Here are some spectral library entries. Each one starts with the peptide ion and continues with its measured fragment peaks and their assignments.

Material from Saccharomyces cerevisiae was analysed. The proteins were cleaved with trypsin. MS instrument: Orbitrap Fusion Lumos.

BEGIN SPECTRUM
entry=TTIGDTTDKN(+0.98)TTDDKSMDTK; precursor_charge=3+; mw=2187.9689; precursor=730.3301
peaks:
129.102 : 283 y1-H2O
130.086 : 369 y1-NH3
147.113 : 108 y1
157.097 : 209
175.108 : 475 a2
178.268 : 110
185.092 : 251 b2-H2O
187.144 : 203
203.102 : 563 b2
230.150 : 106 y2-H2O
248.160 : 802 y2
298.176 : 211 b3-H2O
357.140 : 85
363.187 : 90 y3
455.297 : 186
504.273 : 103
581.260 : 225 y5
662.965 : 94 y18 3+
692.816 : 121 y12 2+
709.354 : 210 y6
733.298 : 117
750.330 : 85 y13 2+
800.855 : 85 y14 2+
801.358 : 101 y14 2+ M+1
824.381 : 128 y7
851.378 : 212 y15 2+
870.368 : 121
870.869 : 171
908.893 : 200 y16 2+
928.395 : 263 y17-H2O 2+
937.402 : 1000 y17 2+
971.415 : 106 b18 2+
971.918 : 143 b18 2+ M+1
984.942 : 141 y18-H2O 2+
985.439 : 219 y18-NH3 2+
993.944 : 683 y18 2+
1040.459 : 131 y9
1141.500 : 142 y10
1256.530 : 262 y11
1626.650 : 144
END SPECTRUM
Estimated confidence: 99%

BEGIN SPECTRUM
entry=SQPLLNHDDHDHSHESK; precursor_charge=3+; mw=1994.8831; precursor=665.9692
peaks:
147.149 : 38
147.159 : 44
181.061 : 160
183.149 : 73 int. PL-CO
188.103 : 37 a2
199.071 : 48 b2-NH3
211.144 : 49 int. PL
216.098 : 344 b2
234.145 : 73 y2
359.029 : 45
429.087 : 33
488.715 : 52 y8 2+
500.245 : 41 y4
540.300 : 33
561.676 : 32
587.278 : 47 y5
588.268 : 64
588.601 : 78
594.271 : 294 y15 3+
631.285 : 37
648.288 : 38
690.358 : 34 int. PLLNHD
724.338 : 110 y6
729.293 : 105 y12 2+
774.335 : 122
785.834 : 164 y13 2+
805.383 : 81
817.850 : 41
818.352 : 72
826.858 : 38
842.379 : 86 y14 2+
872.887 : 33
873.390 : 70
881.899 : 204 y15-H2O 2+
882.397 : 249 y15-NH3 2+
890.903 : 1000 y15 2+
976.425 : 68 y8
1057.472 : 100
1281.561 : 32
1343.532 : 33 y11
END SPECTRUM
Estimated confidence: 99%